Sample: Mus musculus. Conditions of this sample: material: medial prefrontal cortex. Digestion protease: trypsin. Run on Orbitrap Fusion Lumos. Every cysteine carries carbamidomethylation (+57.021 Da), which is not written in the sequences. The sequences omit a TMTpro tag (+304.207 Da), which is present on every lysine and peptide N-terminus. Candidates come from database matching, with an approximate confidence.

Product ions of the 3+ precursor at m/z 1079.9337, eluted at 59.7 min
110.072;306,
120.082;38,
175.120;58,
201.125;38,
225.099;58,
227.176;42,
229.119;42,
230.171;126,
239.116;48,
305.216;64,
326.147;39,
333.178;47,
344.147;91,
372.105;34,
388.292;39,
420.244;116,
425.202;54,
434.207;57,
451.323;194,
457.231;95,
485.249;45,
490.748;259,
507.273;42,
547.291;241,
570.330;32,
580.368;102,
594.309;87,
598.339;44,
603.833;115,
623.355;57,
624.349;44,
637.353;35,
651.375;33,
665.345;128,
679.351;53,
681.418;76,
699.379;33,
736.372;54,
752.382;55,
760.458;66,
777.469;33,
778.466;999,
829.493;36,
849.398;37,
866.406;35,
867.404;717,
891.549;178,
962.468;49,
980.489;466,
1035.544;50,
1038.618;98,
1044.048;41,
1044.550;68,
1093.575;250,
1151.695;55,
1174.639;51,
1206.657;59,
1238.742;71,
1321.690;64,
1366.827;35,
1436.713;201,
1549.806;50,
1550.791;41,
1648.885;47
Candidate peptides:
- DSSASDILLDDIVLTHSLFLPTEK | 0.99
Mods: only the fixed ones; Chemical formula: C133[13C]14H239N29[15N]4O47; Cleavages seen: 21 of 23; Taxon: Mus musculus
Explained peaks:
ion	m/z
y1	451.323
y2	580.368
y3	681.418
y4	778.466
y5	891.549
y6	1038.618
y7	1151.695
y8	1238.742
b1	420.244
b2	507.273
b3	594.309
b4	665.345
b5	752.382
b6	867.404
b7	980.489
b8	1093.575
b9	1206.657
b10	1321.690
b11	1436.713
b12	1549.806
b13	1648.885
b17(2+)	1044.048
y4-H2O	760.458
b6-H2O	849.398
b7-H2O	962.468
a4	637.353
internal SL	201.125
internal HS	225.099
internal IL	227.176
internal DI	229.119
internal TH	239.116
internal THS	326.147
internal LDD	344.147
internal LLDD	457.231
internal HSLF	485.249
immonium H	110.072
immonium F	120.082
intact tag	305.216
b17(2+) iso1	1044.550